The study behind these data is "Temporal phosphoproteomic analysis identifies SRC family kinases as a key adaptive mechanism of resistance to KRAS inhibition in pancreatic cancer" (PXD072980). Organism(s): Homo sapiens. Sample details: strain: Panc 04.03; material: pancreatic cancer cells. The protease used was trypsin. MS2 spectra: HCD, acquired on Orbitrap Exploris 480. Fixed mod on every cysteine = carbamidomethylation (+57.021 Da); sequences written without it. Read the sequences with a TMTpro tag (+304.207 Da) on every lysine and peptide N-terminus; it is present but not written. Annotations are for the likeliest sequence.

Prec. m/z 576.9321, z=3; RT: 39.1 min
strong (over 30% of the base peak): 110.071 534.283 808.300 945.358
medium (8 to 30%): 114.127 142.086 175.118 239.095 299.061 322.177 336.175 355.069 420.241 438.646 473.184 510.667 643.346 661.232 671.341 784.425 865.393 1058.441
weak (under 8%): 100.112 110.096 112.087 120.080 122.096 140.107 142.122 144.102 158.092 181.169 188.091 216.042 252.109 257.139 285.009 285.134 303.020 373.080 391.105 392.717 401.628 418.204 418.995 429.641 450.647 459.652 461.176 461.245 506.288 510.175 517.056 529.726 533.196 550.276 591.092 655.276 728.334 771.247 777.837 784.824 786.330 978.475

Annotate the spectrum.
110.071 = H immonium; 112.087 = R-NH3 immonium; 120.080 = F immonium; 158.092 = y1-NH3; 175.118 = y1; 216.042 = Y(ph) immonium; 252.109 = internal NH; 257.139 = internal HF-CO; 285.134 = internal HF; 336.175 = b3^2; 391.105 = internal FY[+79.9663]; 392.717 = b4^2; 418.204 = y3; 420.241 = b1; 461.245 = b5^2; 473.184 = y6^2; 506.288 = a2; 529.726 = y7^2; 534.283 = b2; 643.346 = a3; 655.276 = y9^2; 661.232 = y4; 671.341 = b3; 777.837 = b9^2; 784.425 = b4; 808.300 = y5; 945.358 = y6; 1058.441 = y7

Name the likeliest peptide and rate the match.
DNHLHFY[+79.9663]QDR (firm)

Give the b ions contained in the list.
b1, b2, b3, b4, b5 and b9.